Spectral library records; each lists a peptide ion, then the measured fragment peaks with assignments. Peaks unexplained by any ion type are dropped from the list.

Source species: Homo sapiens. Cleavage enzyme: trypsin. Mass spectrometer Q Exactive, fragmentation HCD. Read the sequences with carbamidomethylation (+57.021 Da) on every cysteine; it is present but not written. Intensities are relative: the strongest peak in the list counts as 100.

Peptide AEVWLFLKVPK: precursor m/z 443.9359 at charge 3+
120.081;15% [immonium F] 129.102;31% [y(1)-H2O] 130.085;6% [y(1)-NH3] 147.113;11% [y(1)] 159.091;45% [immonium W] 173.092;100% [a(2)] 201.087;62% [b(2)] 201.123;14% [internal EV-CO] 226.155;13% [y(2)-H2O] 227.155;2% [y(2)-H2O M+1]
229.117;2% [internal EV] 233.165;10% [internal LF-CO] 242.185;12% [internal LK] 244.165;49% [y(2)] 258.160;26% [internal VW-CO] 261.159;12% [internal LF] 272.175;27% [internal WL-CO] 286.154;42% [internal VW] 300.169;7% [internal WL] 341.254;2% [internal LKV]
343.234;12% [y(3)] 366.242;2% [y(6)^2] 374.243;6% [internal LFL] 389.255;10% [internal FLK] 399.239;5% [internal VWL] 422.787;6% [y(7)^2] 447.240;6% [internal WLF] 471.328;7% [y(4)] 488.322;30% [internal FLKV] 502.340;7% [internal LFLK]
507.315;6% [y(8)-NH3^2] 515.827;11% [y(8)^2] 584.412;15% [y(5)] 731.479;36% [y(6)] 844.563;24% [y(7)] 1030.640;4% [y(8)]
Assignment confidence: firm

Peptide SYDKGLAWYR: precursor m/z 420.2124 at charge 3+
136.076;56% [immonium Y] 143.118;8% [internal GL-CO] 158.093;8% [y(1)-NH3] 159.092;35% [immonium W] 171.113;4% [internal GL] 175.119;39% [y(1)] 223.108;100% [a(2)] 244.129;12% [internal DK] 251.102;9% [b(2)] 254.121;15% [y(3)-NH3^2]
258.124;5% [internal AW] 301.151;7% [internal DKG] 321.153;13% [y(2)-NH3] 338.182;43% [y(2)] 447.254;11% [y(7)^2] 504.768;6% [y(8)^2] 507.233;5% [y(3)-NH3] 524.261;41% [y(3)] 595.297;37% [y(4)] 664.330;5% [b(6)]
765.404;50% [y(6)]
Assignment confidence: firm

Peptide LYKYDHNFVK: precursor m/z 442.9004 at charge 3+
110.071;13% [immonium H] 120.081;37% [immonium F] 129.102;100% [y(1)-H2O] 130.086;20% [y(1)-NH3] 136.076;52% [immonium Y] 147.113;20% [y(1)] 197.128;6% [y(3)^2] 246.180;4% [y(2)] 249.159;20% [a(2)] 254.149;4% [y(4)^2]
461.722;4% [y(7)^2] 467.725;4% [b(7)^2] 507.293;4% [y(4)] 517.256;4% [y(8)-NH3^2] 525.771;11% [y(8)^2] 607.302;6% [y(9)^2] 644.350;6% [y(5)] 759.377;5% [y(6)] 802.381;3% [b(6)-H2O] 904.435;3% [y(7)-H2O]
922.436;12% [y(7)]
Assignment confidence: firm

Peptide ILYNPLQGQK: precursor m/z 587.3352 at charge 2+
129.102;11% [y(1)-H2O] 130.086;3% [y(1)-NH3] 136.076;57% [immonium Y] 147.112;6% [y(1)] 183.149;2% [internal PL-CO] 186.086;2% [internal QG] 199.180;100% [a(2)] 211.143;2% [internal PL] 212.102;2% [internal NP] 227.175;55% [b(2)]
249.160;10% [internal LY-CO] 250.117;6% [internal YN-CO] 275.174;1% [y(2)] 277.154;6% [internal LY] 278.113;20% [internal YN] 325.187;2% [internal NPL] 332.192;15% [y(3)] 335.698;11% [y(6)^2] 339.203;14% [internal PLQ] 390.237;2% [b(3)]
391.198;3% [internal LYN] 396.225;2% [internal PLQG] 442.243;2% [y(4)-H2O] 443.223;8% [y(4)-NH3] 453.244;3% [internal NPLQ] 460.251;18% [y(4)] 465.741;2% [y(8)-NH3^2] 488.249;2% [internal LYNP] 524.285;5% [internal PLQGQ] 573.336;6% [y(5)]
653.366;6% [y(6)-NH3] 670.388;93% [y(6)] 767.411;5% [y(7)-NH3] 784.432;38% [y(7)] 930.466;2% [y(8)-NH3] 947.494;62% [y(8)] 1060.568;11% [y(9)]
Assignment confidence: firm

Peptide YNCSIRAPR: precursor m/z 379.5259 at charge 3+
112.087;4% [immonium R-NH3] 133.043;3% [immonium C(cam)] 136.076;100% [immonium Y] 158.093;2% [y(1)-NH3] 175.119;10% [y(1)] 250.159;2% [y(4)^2] 261.088;3% [b(2)-NH3] 272.172;4% [y(2)] 275.081;3% [internal NC] 306.701;4% [y(5)^2]
343.209;5% [y(3)] 350.217;8% [y(6)^2] 421.717;4% [y(7)-NH3^2] 430.232;30% [y(7)^2] 478.740;32% [y(8)-NH3^2] 482.283;6% [y(4)-NH3] 487.253;74% [y(8)^2] 595.367;4% [y(5)-NH3] 682.401;5% [y(6)-NH3]
Assignment confidence: firm

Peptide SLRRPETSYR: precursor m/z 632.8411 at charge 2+
112.087;1% [immonium R-NH3] 136.075;2% [immonium Y] 157.108;7% [y(1)-H2O] 158.093;1% [y(1)-NH3] 173.128;2% [a(2)] 175.119;14% [y(1)] 338.181;2% [y(2)] 357.224;5% [b(3)] 454.731;3% [y(7)^2] 513.327;5% [b(4)]
526.261;6% [y(4)] 532.779;4% [y(8)^2] 545.787;3% [b(9)^2] 580.812;2% [y(9)-NH3^2] 623.836;29% [parent-H2O^2] 624.330;100% [parent-NH3^2] 722.396;1% [b(6)-NH3] 739.420;3% [b(6)] 752.358;11% [y(6)] 908.455;2% [y(7)]
1090.565;3% [b(9)]
Assignment confidence: firm